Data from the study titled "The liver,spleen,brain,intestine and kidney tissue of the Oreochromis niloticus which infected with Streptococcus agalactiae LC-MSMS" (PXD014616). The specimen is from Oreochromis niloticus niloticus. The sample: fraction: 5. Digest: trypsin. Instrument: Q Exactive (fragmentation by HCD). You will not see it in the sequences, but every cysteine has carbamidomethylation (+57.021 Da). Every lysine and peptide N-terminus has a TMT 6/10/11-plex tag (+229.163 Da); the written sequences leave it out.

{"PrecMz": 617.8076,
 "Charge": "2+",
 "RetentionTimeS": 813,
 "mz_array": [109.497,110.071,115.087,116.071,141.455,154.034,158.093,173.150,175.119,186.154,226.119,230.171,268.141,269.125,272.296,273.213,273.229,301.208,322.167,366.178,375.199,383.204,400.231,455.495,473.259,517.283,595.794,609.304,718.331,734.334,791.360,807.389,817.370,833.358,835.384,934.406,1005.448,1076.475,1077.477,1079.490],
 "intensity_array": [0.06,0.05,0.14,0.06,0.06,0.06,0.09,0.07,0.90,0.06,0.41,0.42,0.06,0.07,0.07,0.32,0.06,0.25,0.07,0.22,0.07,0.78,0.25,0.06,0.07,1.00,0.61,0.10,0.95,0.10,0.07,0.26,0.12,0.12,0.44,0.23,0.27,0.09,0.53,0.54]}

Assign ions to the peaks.
y1 +R 175.12 | y3 +PQ 400.23 | y6 +CGT 718.33 | y7 +D 833.36 | y8 +T 934.41 | b1 +A 301.21 | b3 +TD 517.28 | b5 +CG 734.33 | b6 +T 835.38 | y1-NH3 158.09 | y3-NH3 383.20 | b6-H2O 817.37 | a1 273.21 | a6 807.39 | int(PQ) 226.12 | tag ion 230.17

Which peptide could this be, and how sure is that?
ATDCGTPQR
How sure: confident

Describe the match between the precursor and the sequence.
Theoretical m/z = 617.8060, thus error = +2.6 ppm.

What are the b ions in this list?
b1, b3, b5 and b6.